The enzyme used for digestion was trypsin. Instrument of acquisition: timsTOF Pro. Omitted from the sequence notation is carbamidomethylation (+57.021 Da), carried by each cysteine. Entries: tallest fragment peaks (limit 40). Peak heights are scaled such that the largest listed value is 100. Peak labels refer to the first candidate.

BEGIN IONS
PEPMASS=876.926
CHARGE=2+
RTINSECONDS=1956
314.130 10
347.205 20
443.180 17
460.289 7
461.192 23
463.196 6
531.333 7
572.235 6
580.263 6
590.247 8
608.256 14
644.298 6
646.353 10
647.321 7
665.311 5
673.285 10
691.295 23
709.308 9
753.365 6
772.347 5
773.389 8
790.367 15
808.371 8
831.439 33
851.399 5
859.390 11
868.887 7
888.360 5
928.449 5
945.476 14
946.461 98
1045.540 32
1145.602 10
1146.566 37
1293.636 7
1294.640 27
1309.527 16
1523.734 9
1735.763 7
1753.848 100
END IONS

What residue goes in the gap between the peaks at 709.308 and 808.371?
The spacing comes out at 99.063. That corresponds to valine (V), residue mass 99.068.

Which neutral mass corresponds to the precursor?
In daltons, 1751.837, from (m/z − 1.00728) × 2.

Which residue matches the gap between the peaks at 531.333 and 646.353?
The separation is 115.020, consistent with aspartate (D) at residue mass 115.027.

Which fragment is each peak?
b3-H2O 314.130; y3 347.205; b4-H2O 443.180; y4 460.289; b4 461.192; y5 531.333; a5 580.263; b5-H2O 590.247; b5 608.256; y6 646.353; b6-H2O 691.295; b6 709.308; y14-NH3^2+ 753.365; b7-H2O 790.367; b7 808.371; y8 831.439; y9-NH3 928.449; y9 945.476; y11 1145.602

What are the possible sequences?
ETTEFTVNGQDALATR [confident]

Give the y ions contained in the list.
y3, y4, y5, y6, y8, y9 and y11.

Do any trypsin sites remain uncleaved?
There are none.

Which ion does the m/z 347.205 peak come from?
What appears at m/z 347.205 is y3, namely the last 3 residues (ATR), charge 1+.